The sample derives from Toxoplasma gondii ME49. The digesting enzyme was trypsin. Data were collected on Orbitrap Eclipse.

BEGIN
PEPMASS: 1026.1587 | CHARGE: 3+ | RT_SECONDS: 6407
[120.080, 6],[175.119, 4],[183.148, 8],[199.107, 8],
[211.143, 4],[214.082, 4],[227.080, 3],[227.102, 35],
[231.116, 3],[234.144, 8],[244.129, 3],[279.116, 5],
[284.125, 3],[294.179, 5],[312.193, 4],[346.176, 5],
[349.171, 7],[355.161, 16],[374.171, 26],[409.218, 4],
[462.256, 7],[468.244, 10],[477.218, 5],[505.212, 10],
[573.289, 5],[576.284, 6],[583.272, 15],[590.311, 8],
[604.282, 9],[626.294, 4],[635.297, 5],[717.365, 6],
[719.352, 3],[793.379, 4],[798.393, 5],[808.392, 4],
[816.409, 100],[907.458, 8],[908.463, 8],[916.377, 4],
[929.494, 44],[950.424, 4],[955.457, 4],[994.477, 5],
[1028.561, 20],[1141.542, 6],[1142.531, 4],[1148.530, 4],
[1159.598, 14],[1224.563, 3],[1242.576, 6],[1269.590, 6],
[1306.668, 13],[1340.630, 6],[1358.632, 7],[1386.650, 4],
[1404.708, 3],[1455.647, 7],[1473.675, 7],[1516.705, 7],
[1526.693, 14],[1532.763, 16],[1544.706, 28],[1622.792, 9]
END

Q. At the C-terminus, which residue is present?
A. It is lysine (K).

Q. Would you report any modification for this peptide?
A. No modifications to list.

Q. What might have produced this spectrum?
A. GEPITIMHDFTSGSAPEFMVLPEQIDSK
Estimated confidence: 0.99

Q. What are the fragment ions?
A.
ion	m/z
F immonium	120.080
internal PI-CO	183.148
internal EP-CO	199.107
internal PI	211.143
internal EP	227.102
internal MV	231.116
y(2)	234.144
internal FM	279.116
b(3)	284.125
internal PIT-H2O	294.179
internal PIT	312.193
internal TIM	346.176
y(3)	349.171
internal PEQ	355.161
internal PEF	374.171
y(4)	462.256
internal LPEQ	468.244
internal PEFM	505.212
y(5)-NH3	573.289
internal PEQID	583.272
y(5)	590.311
internal PEFMV	604.282
internal PEFMVL	717.365
y(6)	719.352
y(7)-H2O	798.393
y(7)	816.409
y(8)	929.494
b(18)-H2O++	950.424
b(9)	994.477
y(9)	1028.561
b(10)	1141.542
y(10)	1159.598
b(11)-H2O	1224.563
b(11)	1242.576
y(11)	1306.668
y(24)++	1340.630
a(13)	1358.632
b(13)	1386.650
b(14)-H2O	1455.647
b(14)	1473.675
a(15)	1516.705
b(15)-H2O	1526.693
y(13)	1532.763
b(15)	1544.706

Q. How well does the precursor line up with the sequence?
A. The calculated m/z is 1026.1596, so the error is -0.9 ppm.